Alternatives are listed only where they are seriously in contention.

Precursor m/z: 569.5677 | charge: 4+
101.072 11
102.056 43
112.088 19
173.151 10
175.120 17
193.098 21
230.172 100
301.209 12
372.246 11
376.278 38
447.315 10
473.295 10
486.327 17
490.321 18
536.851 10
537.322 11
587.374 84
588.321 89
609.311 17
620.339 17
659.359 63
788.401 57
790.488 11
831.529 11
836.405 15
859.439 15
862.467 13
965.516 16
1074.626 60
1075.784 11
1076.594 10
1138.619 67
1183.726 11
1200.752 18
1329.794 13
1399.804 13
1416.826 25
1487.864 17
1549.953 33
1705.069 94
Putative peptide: (tmt)-AATDAEASEQK(tmt)QPNK(tmt)
Match confidence: 0.99
PTMs: a TMT 6/10/11-plex tag on the N-terminus, a TMT 6/10/11-plex tag on K11 and a TMT 6/10/11-plex tag on K15
Molecular formula: C88[13C]12H166N23[15N]3O33
Monoisotopic mass: 2274.2424 Da
Mass error: -0.3 ppm
Explained intensity: 59%
Bond coverage: 13 of 14
Organism: Cupriavidus necator
Assigned peaks: 101.072 (immonium Q), 102.056 (immonium E), 230.172 (whole tag), 301.209 (b1), 372.246 (b2), 376.278 (y1), 473.295 (b3), 486.327 (int(QK(tmt))), 490.321 (y2), 536.851 (y5^2), 587.374 (y3), 588.321 (b4), 659.359 (b5), 788.401 (b6), 859.439 (b7), 1183.726 (y6-NH3), 1200.752 (y6), 1329.794 (y7), 1399.804 (y8-NH3), 1416.826 (y8), 1487.864 (y9)

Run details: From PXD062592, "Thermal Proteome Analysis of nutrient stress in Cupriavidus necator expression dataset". Sampled organism(s): Cupriavidus necator H16. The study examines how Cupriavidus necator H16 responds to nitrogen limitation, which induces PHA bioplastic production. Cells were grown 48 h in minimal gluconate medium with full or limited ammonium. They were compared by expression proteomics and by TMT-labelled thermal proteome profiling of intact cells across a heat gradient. The peptides come from proteins digested with trypsin. What were the spectra measured on? Q Exactive. Note that fragments of known charge are reported as if singly charged.